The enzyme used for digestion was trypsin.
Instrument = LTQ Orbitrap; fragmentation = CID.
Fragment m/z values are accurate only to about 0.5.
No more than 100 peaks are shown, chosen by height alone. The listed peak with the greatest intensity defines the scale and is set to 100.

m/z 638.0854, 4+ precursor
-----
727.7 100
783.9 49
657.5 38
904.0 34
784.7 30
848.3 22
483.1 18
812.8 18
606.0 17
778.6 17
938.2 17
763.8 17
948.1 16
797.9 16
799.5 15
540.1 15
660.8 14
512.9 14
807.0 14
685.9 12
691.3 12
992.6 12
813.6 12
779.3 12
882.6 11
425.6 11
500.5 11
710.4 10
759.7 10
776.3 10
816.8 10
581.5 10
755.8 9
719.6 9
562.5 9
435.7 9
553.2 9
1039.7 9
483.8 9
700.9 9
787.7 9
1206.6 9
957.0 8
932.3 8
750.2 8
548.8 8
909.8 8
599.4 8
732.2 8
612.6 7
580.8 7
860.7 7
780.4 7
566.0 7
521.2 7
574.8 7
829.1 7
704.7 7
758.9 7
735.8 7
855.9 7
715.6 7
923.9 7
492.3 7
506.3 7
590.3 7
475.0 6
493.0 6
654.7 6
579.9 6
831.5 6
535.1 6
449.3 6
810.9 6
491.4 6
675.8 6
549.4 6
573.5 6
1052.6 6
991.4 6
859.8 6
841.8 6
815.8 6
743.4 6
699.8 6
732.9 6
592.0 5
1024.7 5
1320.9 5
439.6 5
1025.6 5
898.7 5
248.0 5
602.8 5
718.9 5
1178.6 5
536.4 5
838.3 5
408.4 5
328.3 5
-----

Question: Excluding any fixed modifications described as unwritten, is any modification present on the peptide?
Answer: No, none.

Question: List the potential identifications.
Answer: KLGGDVSPTQIDVSQFGSLKEDTK
How sure: 99%
Lower-ranked matches: none

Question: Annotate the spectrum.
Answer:
y9 2+	512.9
y13 2+	727.7
y14 2+	783.9
y15 2+	848.3
y16 2+	898.7
b7	657.5
b15 2+	763.8
y17-H2O 2+	938.2
y18 3+ or y12-H2O 2+	660.8

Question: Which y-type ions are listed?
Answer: y9, y13, y14, y15 and y16.

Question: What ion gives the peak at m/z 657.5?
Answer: m/z 657.5 represents b7, namely the first 7 residues (KLGGDVS), charge 1+.

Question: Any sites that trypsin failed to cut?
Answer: It contains 2, located after K1 and K20.